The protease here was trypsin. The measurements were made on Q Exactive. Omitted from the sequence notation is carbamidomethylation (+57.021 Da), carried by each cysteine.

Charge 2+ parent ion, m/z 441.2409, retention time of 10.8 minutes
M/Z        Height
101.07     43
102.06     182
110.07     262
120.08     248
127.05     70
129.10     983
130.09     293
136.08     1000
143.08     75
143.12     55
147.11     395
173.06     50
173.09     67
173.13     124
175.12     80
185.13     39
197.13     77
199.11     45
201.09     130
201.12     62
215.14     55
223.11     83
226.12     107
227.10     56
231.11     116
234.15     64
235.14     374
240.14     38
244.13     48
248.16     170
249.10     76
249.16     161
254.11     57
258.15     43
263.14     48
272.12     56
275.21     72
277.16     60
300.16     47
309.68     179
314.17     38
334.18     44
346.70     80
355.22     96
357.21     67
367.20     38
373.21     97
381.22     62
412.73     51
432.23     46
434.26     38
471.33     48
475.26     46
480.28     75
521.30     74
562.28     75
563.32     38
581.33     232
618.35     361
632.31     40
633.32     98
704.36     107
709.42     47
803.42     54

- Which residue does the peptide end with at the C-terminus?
  It is lysine (K).

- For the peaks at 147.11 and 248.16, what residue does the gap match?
  gap=101.05; residue=threonine (T); residue mass=101.05

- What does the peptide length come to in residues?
  Length: 8 residues.

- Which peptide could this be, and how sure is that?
  GDKGYLTK (0.99)

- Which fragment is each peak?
  y1-18 (129.10); y1-17 (130.09); immonium Y (136.08); y1 (147.11); b2 (173.06); y2 (248.16); internal-GYL (334.18); y6-17(2+) (346.70); y6(2+) (355.22); y7(2+) (412.73); precursor-18(2+) (432.23); y5-18 (563.32); y5 (581.33); y6 (709.42)

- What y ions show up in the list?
  y1, y2, y5, y6 and y7.

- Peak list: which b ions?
  b2.

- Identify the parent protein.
  Protein S100-A10 (S100A10, P60903), residues 21 to 28.

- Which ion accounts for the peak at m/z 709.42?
  m/z 709.42 is labelled y6, which refers to the last 6 residues (KGYLTK), charge 1+.